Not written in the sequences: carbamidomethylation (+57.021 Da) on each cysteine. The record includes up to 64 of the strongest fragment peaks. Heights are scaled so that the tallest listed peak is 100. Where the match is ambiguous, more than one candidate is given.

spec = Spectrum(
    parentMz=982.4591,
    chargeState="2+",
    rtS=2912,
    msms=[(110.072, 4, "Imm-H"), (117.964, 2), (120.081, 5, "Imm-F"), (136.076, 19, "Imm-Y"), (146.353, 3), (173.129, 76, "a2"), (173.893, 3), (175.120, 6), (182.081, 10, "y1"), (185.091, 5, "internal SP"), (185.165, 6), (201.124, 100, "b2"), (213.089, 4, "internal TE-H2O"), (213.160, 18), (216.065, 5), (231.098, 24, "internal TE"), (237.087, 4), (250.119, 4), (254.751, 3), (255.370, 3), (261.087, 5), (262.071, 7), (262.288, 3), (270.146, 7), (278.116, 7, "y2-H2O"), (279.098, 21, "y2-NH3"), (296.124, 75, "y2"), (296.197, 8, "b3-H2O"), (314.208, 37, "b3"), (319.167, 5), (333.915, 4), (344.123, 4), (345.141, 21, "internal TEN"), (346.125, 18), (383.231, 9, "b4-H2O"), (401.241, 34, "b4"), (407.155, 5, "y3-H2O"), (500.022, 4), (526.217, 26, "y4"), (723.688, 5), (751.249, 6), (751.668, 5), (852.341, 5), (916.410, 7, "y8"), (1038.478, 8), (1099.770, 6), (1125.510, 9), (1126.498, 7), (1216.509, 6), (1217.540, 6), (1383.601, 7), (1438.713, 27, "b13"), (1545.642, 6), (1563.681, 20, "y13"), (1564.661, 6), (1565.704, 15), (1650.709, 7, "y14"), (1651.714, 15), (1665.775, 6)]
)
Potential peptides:
* SLLSPSYYHSFGVTENY | 99%
Calculated mass: 1962.9000 Da
Error: +1.9 ppm
Intensity explained: 70%
Protein: Beta,beta-carotene 15,15'-dioxygenase (BCO1, Q9HAY6)
Residues: 229-245
Precursor neutral mass: 1962.904 Da
Order taken from the database: S1-L2, P5-H9, S10-V13, T14-E15

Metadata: In terms of species, the sample is from Homo sapiens. The fragmentation method was HCD.